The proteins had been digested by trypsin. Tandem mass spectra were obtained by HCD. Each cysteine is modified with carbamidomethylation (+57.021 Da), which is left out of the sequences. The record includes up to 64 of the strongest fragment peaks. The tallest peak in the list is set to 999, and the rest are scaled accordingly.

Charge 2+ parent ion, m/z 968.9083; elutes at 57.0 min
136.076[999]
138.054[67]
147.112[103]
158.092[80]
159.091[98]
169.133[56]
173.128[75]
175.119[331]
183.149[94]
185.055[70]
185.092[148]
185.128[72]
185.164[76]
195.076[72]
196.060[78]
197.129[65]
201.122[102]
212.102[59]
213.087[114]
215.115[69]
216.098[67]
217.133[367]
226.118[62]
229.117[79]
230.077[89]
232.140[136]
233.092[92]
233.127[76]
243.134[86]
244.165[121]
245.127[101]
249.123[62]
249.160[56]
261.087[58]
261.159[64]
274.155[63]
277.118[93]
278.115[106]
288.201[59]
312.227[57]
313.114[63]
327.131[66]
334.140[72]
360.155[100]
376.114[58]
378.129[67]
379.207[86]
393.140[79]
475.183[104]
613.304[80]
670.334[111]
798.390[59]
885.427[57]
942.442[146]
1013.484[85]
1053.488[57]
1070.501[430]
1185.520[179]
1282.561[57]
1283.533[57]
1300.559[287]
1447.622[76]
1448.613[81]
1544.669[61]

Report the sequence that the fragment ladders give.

The neutral mass is 1935.802 Da for the 2+ precursor at m/z 968.9083.

Beginning at water plus a proton (19.018), read the y ions from the C-terminus:
y1 175.119: +156.101 = R
y2 232.140: +57.021 = G
y3 379.207: +147.067 = F
y5 613.304: +234.097 = a gap that may be A + Y, or F + S, or H + P (this step gives no order)
y6 670.334: +57.030 = G
y7 798.390: +128.056 = Q
y8 885.427: +87.037 = S
y9 942.442: +57.015 = G
y10 1013.484: +71.042 = A
y11 1070.501: +57.017 = G
y12 1185.520: +115.019 = D
y13 1300.559: +115.039 = possibly D
y14 1447.622: +147.063 = F
y15 1544.669: +97.047 = P
Whole peptide (MH+) minus the last y ion: 392.14 = unidentified residues

b series, N-terminal end first, starting from the mass of a proton (1.007):
b2 278.115: +277.108 = a gap that may be N + Y (this step gives no order)
b3 393.140: +115.025 = D

Putting the steps together: {277.108}DPF{115.039}DGAGSQG{234.097}FGR. This is not a full sequence.

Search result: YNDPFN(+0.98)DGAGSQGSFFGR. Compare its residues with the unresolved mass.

Gap 277.108 -> YN (277.106)
Gap 115.039 -> N(+0.98) (115.027)
Gap 234.097 -> SF (234.100)
The peptide's calculated mass is 1935.802 Da.

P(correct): 0.99
Peak assignments: 136.076: Y immonium; 1070.501: y11+; 217.133: int PF-CO; 175.119: y1+; 1300.559: y13+; 1185.520: y12+; 185.092: int DP-CO; 942.442: y9+; 232.140: y2+; 213.087: int DP; 670.334: y6+; 278.115: b2+; 475.183: int DPFN(+0.98); 245.127: int PF; 360.155: int DPF; 230.077: int ND; 379.207: y3+; 1013.484: y10+; 1448.613: y14+ isotope; 613.304: y5+; 158.092: y1-NH3+; 393.140: b3+; 1447.622: y14+; 215.115: y2-NH3+; 216.098: int SQ; 378.129: int FN(+0.98)D; 327.131: int NDP; 1544.669: y15+; 798.390: y7+; 261.087: b2-NH3+; 376.114: b3-NH3+; 1053.488: y11-NH3+; 885.427: y8+; 1282.561: y13-H2O+; 1283.533: y13-NH3+